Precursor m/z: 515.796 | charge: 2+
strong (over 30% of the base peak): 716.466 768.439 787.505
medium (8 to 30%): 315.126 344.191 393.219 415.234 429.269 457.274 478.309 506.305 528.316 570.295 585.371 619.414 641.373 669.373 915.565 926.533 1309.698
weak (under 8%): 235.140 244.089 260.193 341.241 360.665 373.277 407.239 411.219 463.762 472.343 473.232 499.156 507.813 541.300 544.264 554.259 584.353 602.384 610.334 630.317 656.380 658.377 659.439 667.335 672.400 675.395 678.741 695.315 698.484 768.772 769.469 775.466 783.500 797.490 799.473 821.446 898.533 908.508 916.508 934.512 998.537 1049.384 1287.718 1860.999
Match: NEAPFVLKL [confident]
Elemental formula: C49H79N11O13; Calculated monoisotopic mass: 1029.5859 Da; Source protein: Cadherin-3 (CDH3, P22223); Taxon: Homo sapiens; Order not fixed by the main ion series: N1-E2, K8-L9
Interpreted peaks: 244.09 (b2), 260.19 (y2), 315.13 (b3), 344.19 (int PFV), 373.28 (y3), 415.23 (int APFV), 457.27 (int PFVL), 472.34 (y4), 585.37 (int PFVLK), 602.38 (y5-NH3), 619.41 (y5), 716.47 (y6), 787.51 (y7), 898.53 (y8-H2O)

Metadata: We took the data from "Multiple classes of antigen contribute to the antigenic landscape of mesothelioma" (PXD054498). Sample from Homo sapiens. The study maps the HLA class I immunopeptidome of mesothelioma to find candidate vaccine antigens such as cancer-testis antigens, endogenous retrovirus peptides and modified peptides. This deposit holds four pleural effusion cell samples, one per patient with epithelioid mesothelioma, each analysed once; there is no control group. Pleural effusion cells lysed; HLA class I complexes immunoprecipitated with W6/32 on Protein A resin, eluted with 10% acetic acid, filtered through a 5 kDa cutoff; Evosep One Whisper 20 SPD, timsTOF Pro 2 DDA with iRT peptides. The peptides were not produced by a protease digestion step. What were the spectra measured on? Bruker Daltonics timsTOF series.